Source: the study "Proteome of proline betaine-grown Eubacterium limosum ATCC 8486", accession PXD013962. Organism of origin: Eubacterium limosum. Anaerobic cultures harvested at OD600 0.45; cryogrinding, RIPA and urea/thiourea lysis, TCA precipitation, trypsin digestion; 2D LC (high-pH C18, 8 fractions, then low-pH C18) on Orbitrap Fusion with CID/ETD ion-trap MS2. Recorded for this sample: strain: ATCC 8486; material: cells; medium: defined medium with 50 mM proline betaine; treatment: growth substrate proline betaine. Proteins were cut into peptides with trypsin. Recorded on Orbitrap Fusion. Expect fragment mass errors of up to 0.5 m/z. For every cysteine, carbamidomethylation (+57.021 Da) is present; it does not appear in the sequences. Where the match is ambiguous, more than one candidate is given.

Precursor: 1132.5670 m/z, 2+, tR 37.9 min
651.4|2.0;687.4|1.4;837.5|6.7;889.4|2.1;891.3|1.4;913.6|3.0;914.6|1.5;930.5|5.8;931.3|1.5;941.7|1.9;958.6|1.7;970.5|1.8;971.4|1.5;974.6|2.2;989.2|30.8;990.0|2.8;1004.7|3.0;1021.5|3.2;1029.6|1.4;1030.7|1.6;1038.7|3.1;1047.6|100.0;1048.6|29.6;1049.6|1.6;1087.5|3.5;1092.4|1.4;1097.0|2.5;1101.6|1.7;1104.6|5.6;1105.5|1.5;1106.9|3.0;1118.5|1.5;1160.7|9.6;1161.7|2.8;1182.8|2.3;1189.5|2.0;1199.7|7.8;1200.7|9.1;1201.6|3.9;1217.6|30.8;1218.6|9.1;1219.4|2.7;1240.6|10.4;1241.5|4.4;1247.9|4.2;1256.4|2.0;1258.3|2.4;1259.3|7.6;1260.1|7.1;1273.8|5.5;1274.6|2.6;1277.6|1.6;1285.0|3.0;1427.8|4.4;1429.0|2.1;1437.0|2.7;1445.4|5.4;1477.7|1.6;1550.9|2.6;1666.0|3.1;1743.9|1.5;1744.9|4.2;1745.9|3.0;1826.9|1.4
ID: GMVPVDDNYLIPIGETFVER
Conf.: very strong
Elemental formula: C102H158N24O32S; Theoretical neutral mass: 2263.1195 Da; Mass error: -0.0 ppm; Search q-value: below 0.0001; Stretches of unproven order: G1-M2, P4-D6, P12-I13, G14-E15, T16-R20
Annotated peaks:
- 651.4: y5
- 837.5: y7
- 974.6: b9-NH3
- 989.2: y17²⁺
- 1038.7: y18²⁺
- 1047.6: y9
- 1048.6: y9 iso1
- 1087.5: b10-NH3
- 1104.6: b10
- 1105.5: b10 iso1
- 1160.7: y10
- 1161.7: y10 iso1
- 1199.7: b11-H2O
- 1200.7: b11-NH3
- 1201.6: b11-NH3 iso1
- 1217.6: b11
- 1218.6: b11 iso1
- 1273.8: y11
- 1274.6: y11 iso1
- 1427.8: b13
- 1429.0: b13 iso1
- 1437.0: y12
- 1550.9: y13
- 1666.0: y14